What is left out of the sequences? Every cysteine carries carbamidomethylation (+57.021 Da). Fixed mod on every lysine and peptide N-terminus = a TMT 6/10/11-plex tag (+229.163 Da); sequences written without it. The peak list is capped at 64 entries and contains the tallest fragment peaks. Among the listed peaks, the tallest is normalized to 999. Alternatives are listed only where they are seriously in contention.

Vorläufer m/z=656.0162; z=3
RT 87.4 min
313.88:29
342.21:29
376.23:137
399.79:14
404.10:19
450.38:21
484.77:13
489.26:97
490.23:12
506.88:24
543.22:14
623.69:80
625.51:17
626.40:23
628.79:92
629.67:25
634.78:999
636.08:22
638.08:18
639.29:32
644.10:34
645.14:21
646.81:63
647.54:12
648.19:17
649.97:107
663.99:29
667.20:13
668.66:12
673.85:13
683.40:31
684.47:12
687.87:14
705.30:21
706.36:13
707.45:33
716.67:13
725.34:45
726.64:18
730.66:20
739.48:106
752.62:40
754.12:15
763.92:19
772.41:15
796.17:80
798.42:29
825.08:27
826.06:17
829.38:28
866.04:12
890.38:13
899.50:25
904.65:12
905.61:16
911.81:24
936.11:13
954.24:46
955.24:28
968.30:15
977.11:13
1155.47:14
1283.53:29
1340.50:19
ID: DFM[Oxidation]SVELTDGHIK
Probability correct: 0.99
Modifications: oxidation on M3; Molecular formula: C81[13C]8H142N18[15N]2O27S; Precursor mass error: -0.8 ppm; Share of listed intensity explained: 28%; Bond coverage: 8 of 12; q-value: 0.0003; Organism: Homo sapiens; Neutral mass: 1965.027 Da; Stretches of unproven order: D1-M3, S4-E6
Peak identities:
m/z 376.23: y1
m/z 489.26: y2
m/z 626.40: y3
m/z 313.88: y3++
m/z 683.40: y4
m/z 342.21: y4++
m/z 798.42: y5
m/z 899.50: y6
m/z 450.38: y6++
m/z 506.88: y7++
m/z 639.29: b3
m/z 954.24: b6
m/z 1283.53: b9
m/z 739.48: b11++
m/z 649.97: prec-H2O+++
m/z 490.23: y2 iso1
m/z 684.47: y4 iso1
m/z 955.24: b6 iso1

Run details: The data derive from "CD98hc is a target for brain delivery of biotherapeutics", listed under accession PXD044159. Source organism: Homo sapiens. Proteolytic enzyme: trypsin. MS/MS on Orbitrap Fusion, fragmentation by CID. Fragment masses are of low resolution, good to about 0.5 m/z.